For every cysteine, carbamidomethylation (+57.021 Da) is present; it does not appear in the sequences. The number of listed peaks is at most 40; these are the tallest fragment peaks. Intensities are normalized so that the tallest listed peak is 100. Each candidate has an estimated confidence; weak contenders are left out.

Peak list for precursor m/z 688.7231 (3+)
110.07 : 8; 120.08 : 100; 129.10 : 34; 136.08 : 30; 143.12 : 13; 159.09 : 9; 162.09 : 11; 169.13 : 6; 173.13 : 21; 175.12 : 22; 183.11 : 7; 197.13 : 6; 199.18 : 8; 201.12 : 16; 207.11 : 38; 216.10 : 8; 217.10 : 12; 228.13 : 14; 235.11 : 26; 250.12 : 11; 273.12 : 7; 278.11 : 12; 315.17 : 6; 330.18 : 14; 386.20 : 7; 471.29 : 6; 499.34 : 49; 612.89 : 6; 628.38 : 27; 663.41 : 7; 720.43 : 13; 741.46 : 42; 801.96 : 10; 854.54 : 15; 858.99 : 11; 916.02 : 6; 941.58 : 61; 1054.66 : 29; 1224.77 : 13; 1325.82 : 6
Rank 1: FSLNYNTGLISILEPVKR
Chance of being right: 99%
PTMs: none
Calculated mass: 2063.1415 Da
Mass error: +2.9 ppm
Explained intensity: 88%
Taxon: Homo sapiens
Precursor neutral mass: 2063.147 Da
Ions assigned:
110.07 : 8 [?]; 120.08 : 100 [Imm-F]; 129.10 : 34 [?]; 136.08 : 30 [Imm-Y]; 143.12 : 13 [?]; 159.09 : 9 [?]; 162.09 : 11 [?]; 169.13 : 6 [int(PV-CO)]; 173.13 : 21 [int(SL-CO)]; 175.12 : 22 [y1]; 183.11 : 7 [int(SL-H2O)]; 197.13 : 6 [int(PV)]; 199.18 : 8 [?]; 201.12 : 16 [int(SL)]; 207.11 : 38 [a2]; 216.10 : 8 [int(NT)]; 217.10 : 12 [b2-H2O]; 228.13 : 14 [int(LN)]; 235.11 : 26 [b2]; 250.12 : 11 [int(NY-CO)]; 273.12 : 7 [int(NTG)]; 278.11 : 12 [int(NY)]; 315.17 : 6 [int(SLN)]; 330.18 : 14 [b3-H2O]; 386.20 : 7 [int(NTGL)]; 471.29 : 6 [y8²⁺]; 499.34 : 49 [y4]; 612.89 : 6 [y11²⁺]; 628.38 : 27 [y5]; 663.41 : 7 [y12²⁺]; 720.43 : 13 [y13²⁺]; 741.46 : 42 [y6]; 801.96 : 10 [y14²⁺]; 854.54 : 15 [y7]; 858.99 : 11 [y15²⁺]; 916.02 : 6 [?]; 941.58 : 61 [y8]; 1054.66 : 29 [y9]; 1224.77 : 13 [y11]; 1325.82 : 6 [y12]

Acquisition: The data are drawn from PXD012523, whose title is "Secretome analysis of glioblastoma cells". Sample source (organism): Homo sapiens. Sample conditions: strain: LN308 glioblastoma cell line; material: conditioned medium (secretome); medium: serum-free DMEM; extract: ethanol-precipitated proteins, tryptic digest. Digest: trypsin. The spectra come from Q Exactive, and fragmentation was by HCD.